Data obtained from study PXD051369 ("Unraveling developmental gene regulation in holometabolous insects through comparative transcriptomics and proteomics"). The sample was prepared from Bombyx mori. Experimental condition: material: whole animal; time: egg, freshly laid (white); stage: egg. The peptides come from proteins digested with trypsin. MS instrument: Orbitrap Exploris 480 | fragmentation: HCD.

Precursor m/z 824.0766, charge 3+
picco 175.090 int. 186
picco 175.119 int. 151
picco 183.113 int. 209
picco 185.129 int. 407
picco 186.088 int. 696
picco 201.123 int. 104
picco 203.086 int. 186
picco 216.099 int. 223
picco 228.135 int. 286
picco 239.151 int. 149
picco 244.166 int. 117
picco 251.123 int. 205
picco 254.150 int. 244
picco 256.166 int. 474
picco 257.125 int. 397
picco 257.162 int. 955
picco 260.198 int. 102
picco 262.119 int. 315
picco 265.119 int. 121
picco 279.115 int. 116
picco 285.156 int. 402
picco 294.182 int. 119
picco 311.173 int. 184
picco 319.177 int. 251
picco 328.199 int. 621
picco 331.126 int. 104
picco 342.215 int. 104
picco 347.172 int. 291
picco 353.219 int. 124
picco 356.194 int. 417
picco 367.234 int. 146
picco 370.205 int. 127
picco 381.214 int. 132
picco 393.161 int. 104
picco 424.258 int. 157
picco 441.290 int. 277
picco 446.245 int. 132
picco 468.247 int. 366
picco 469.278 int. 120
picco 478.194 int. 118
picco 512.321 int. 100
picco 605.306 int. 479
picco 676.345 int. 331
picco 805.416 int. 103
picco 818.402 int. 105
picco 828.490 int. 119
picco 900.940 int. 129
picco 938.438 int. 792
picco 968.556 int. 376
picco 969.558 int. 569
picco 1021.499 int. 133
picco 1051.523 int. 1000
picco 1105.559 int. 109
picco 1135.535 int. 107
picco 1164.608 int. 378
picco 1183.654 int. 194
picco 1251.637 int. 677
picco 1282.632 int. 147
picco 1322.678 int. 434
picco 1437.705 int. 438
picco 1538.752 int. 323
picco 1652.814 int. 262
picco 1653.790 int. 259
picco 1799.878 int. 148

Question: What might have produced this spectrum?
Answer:
* GAGVALAMFNTDASIIDFAHSSFK 0.99

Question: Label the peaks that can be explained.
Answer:
* 1051.52 = y9
* 257.16 = a4
* 938.44 = y8
* 186.09 = b3
* 1251.64 = y11
* 328.20 = a5
* 605.31 = y5
* 256.17 = internal ALA
* 1437.71 = y13
* 1322.68 = y12
* 356.19 = b5
* 185.13 = internal AL
* 285.16 = b4
* 1164.61 = y10
* 468.25 = y4
* 676.35 = y6
* 1538.75 = y14
* 262.12 = internal FN
* 228.14 = internal AGV
* 216.10 = internal NT
* 183.11 = internal SI-H2O
* 251.12 = internal MF-CO
* 175.09 = internal AM-CO
* 203.09 = internal AM
* 1799.88 = y16
* 381.21 = y3
* 469.28 = b6
* 294.18 = y2
* 478.19 = internal FNTD
* 279.12 = internal MF
* 818.40 = precursor-NH3+++
* 201.12 = internal SI
* 331.13 = internal NTD
* 393.16 = internal MFN

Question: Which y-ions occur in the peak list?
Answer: y2, y3, y4, y5, y6, y8, y9, y10, y11, y12, y13, y14 and y16.

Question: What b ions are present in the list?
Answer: b3, b4, b5 and b6.

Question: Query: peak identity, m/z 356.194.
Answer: m/z 356.194 is assigned as b5, that is, the first 5 residues (GAGVA), charge 1+.